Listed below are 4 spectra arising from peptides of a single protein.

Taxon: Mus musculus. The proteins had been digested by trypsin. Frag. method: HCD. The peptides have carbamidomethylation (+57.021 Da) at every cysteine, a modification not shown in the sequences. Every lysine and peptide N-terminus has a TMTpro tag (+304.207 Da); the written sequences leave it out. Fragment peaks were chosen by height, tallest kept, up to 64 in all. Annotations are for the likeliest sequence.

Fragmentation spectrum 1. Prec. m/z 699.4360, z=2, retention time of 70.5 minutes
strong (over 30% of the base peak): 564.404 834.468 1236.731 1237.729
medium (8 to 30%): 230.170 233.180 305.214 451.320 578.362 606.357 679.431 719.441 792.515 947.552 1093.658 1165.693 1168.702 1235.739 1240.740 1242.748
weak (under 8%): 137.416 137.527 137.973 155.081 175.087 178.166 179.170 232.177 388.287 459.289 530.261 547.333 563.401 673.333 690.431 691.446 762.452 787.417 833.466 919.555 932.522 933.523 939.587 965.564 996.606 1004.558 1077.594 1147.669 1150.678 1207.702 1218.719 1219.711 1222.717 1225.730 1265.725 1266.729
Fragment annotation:
451.320: y1 +K
564.404: y2 +L
679.431: y3 +D
792.515: y4 +L
939.587: y5 +F
996.606: y6 +G
459.289: b2 +PG
606.357: b3 +F
719.441: b4 +L
834.468: b5 +D
947.552: b6 +L
578.362: a3
691.446: a4
919.555: a6
690.431: p-H2O²⁺
305.214: tag ion
ID: PGFLDLK (prob. 0.99)

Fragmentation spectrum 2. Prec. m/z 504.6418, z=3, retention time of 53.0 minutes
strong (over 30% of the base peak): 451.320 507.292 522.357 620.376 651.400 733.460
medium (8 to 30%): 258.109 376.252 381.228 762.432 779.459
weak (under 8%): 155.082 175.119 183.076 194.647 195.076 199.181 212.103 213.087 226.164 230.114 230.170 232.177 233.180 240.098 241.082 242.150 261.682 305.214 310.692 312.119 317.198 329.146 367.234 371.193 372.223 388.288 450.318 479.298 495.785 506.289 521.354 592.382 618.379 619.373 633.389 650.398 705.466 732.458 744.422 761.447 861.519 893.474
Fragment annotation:
451.320: y1 +K
226.164: y1²⁺
522.357: y2 +A
261.682: y2²⁺
651.400: y3 +E
779.459: y4 +Q
376.252: b1 +A
507.292: b2 +M
620.376: b3 +L
733.460: b4 +I
861.519: b5 +Q
633.389: y3-H2O
317.198: y3-H2O²⁺
761.447: y4-H2O
762.432: y4-NH3
381.228: y4-H2O²⁺
479.298: a2
592.382: a3
705.466: a4
230.114: QE-CO internal
240.098: QE-H2O internal
242.150: IQ internal
258.109: QE internal
329.146: QEA internal
371.193: IQE internal
305.214: tag ion
ID: AMLIQEAK (prob. 0.99)

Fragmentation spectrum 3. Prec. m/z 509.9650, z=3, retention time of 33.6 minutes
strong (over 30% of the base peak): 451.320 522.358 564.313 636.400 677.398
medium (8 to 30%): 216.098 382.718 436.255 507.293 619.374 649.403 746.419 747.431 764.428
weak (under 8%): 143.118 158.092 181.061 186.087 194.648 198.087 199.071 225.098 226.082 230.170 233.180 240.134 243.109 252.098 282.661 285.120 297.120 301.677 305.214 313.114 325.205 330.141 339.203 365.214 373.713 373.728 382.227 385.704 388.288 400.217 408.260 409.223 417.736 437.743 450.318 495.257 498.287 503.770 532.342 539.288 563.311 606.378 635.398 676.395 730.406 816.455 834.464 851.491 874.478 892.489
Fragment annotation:
451.320: y1 +K
522.358: y2 +A
636.400: y3 +N
851.491: y5 +SQ
436.255: b1 +M
507.293: b2 +A
564.313: b3 +G
677.398: b4 +I
764.428: b5 +S
892.489: b6 +Q
619.374: y3-NH3
747.431: y4-NH3
834.464: y5-NH3
417.736: y5-NH3²⁺
746.419: b5-H2O
874.478: b6-H2O
408.260: a1
649.403: a4
158.092: NA-CO internal
186.087: NA internal
198.087: SQ-H2O internal
216.098: SQ internal
243.109: QN internal
330.141: SQN internal
305.214: tag ion
ID: MAGISQNAK (prob. 0.99)

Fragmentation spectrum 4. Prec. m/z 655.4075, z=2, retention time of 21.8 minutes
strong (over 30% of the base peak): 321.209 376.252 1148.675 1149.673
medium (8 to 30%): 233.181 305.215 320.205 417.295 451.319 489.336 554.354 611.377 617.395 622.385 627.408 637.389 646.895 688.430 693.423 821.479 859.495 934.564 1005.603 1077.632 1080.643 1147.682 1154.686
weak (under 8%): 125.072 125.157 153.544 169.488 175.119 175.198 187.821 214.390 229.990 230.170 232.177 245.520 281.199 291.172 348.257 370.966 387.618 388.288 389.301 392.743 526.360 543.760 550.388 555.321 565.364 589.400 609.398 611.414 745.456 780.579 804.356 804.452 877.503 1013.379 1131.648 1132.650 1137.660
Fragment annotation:
451.319: y1 +K
565.364: y2 +N
622.385: y3 +G
693.423: y4 +A
821.479: y5 +Q
934.564: y6 +L
376.252: b1 +A
489.336: b2 +L
617.395: b3 +Q
688.430: b4 +A
745.456: b5 +G
859.495: b6 +N
804.452: y5-NH3
348.257: a1
589.400: a3
646.895: p-NH3²⁺
305.215: tag ion
ID: ALQAGNK (prob. 0.99)

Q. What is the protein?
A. Talin-2 (Tln2, Q71LX4).